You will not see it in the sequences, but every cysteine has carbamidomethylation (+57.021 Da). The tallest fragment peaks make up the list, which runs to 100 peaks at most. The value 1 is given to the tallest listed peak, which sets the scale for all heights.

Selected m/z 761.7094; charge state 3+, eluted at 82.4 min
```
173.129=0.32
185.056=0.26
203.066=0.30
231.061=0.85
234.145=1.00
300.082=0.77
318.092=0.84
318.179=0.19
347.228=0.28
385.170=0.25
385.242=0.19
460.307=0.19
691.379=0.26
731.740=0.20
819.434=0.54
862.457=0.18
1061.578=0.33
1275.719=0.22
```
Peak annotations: 234.145 y2 +SK, 347.228 y3 +I, 460.307 y4 +L, 691.379 y6 +CA, 819.434 y7 +Q, 1061.578 y8 +K(+114.04), 1275.719 y10 +TL, 862.457 y14^2, 231.061 b2 +DD, 318.092 b3 +S, 300.082 b3-H2O, 203.066 a2, 385.242 internal-ALIS
Peptide: DDSIEGIYDTLK(+114.04)QCALISK [0.99]
Modifications: a diglycine remnant of ubiquitin on K12; Theoretical neutral mass: 2282.1100 Da; Mass error: -1.6 ppm; Bonds covered: 10 of 18; Order not shown by the fragments: I4-E5, G6-D9, T10-L11, C14-A15, S18-K19

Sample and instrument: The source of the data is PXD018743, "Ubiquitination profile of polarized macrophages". Sample source (organism): Mus musculus. Sample details: material: macrophages; treatment: vehicle (PBS); extract: K-ε-GG ubiquitin remnant peptide enrichment. Protease for the digest: trypsin. Data were collected with HCD fragmentation on Q Exactive.